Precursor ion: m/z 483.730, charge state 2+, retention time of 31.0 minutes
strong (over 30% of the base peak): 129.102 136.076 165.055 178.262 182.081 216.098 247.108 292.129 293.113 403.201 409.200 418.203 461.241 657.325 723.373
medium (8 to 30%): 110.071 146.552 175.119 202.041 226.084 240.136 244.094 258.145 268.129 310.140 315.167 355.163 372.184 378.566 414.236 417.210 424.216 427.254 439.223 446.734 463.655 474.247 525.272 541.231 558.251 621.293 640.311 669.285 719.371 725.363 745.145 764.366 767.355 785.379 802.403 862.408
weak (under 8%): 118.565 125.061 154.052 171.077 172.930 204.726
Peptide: NEKEGVQY 0.99
Molecular formula: C41H63N11O16; Explained intensity: 52%; Cleavages seen: 5 of 7; Source protein: Serine incorporator 3 (SERINC3, Q13530); Protein's organism: Homo sapiens; Stretches of unproven order: N1-E2, E4-G5
Fragment matches:
182.081  y1
293.113  y2-NH3
136.076  imm Y
418.203  y7-NH3^2
292.129  y2-H2O
657.325  b6
723.373  y6
216.098  a2
414.236  internal-KEGV
244.094  b2
310.140  y2
558.251  b5
355.163  b3-NH3
315.167  internal-KEG
258.145  internal-EK
372.184  b3
226.084  b2-H2O
541.231  b5-NH3
785.379  b7
240.136  internal-EK-H2O
767.355  b7-H2O

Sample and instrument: Sample: Homo sapiens. Sample details: clinical group: acute myeloid leukemia; extract: HLA-bound peptides (immunoprecipitation). Note that the peptides were measured with no protease digestion. Ion dissociation was performed by HCD.